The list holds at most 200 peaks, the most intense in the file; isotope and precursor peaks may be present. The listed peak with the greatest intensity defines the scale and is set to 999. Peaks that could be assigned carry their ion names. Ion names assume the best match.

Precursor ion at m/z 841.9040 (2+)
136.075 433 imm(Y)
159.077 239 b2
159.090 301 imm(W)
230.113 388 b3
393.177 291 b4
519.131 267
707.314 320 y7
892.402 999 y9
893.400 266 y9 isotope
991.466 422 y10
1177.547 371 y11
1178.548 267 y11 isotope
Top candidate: SAAYLWVGQGSTDAEK
P(correct): 90%
Could also be: none close
Molecular formula: C74H111N19O26
Calculated monoisotopic mass: 1681.7948 Da
Backbone bonds with an ion: 7 of 15
Measured neutral mass: 1681.793 Da

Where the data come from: Biological source: Xenopus laevis. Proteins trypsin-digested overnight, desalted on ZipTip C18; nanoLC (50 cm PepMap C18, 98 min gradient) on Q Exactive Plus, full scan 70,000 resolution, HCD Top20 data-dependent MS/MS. Protease used: trypsin. MS instrument: Q Exactive Plus.